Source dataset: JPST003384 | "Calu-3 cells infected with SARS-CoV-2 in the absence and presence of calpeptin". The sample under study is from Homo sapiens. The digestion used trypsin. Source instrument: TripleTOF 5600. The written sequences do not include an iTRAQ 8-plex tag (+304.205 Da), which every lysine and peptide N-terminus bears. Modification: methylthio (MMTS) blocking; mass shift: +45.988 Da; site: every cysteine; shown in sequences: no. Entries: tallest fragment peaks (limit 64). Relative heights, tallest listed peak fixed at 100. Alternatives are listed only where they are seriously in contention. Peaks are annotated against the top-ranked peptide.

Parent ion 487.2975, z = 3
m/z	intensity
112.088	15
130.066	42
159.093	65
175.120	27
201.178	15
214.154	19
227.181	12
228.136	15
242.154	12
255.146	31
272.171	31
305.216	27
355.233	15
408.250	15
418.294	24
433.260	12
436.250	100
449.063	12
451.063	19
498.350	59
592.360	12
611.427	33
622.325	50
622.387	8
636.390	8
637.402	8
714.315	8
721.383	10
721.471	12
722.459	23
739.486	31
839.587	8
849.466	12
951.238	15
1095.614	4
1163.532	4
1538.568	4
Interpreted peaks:
| m/z | ion |
|---|---|
| 175.120 | y1 +R |
| 272.171 | y2 +P |
| 498.350 | y4 +LI |
| 611.427 | y5 +L |
| 739.486 | y6 +Q |
| 436.250 | b1 +M |
| 622.325 | b2 +W |
| 849.466 | b4 +VQ |
| 255.146 | y2-NH3 |
| 722.459 | y6-NH3 |
| 228.136 | internal-VQ |
| 355.233 | internal-QLL |
| 112.088 | Imm-R-NH3 |
| 159.093 | Imm-W |
| 305.216 | intact tag |
Top candidate: MWVQLLIPR, probability 0.99
Mods: only the fixed ones
Molecular formula: C62[13C]7H114N17[15N]O14S
Share of listed intensity explained: 66%
Backbone bonds with an ion: 7 of 8
Species: Homo sapiens
Measured neutral mass: 1458.871 Da
Order not fixed by the main ion series: none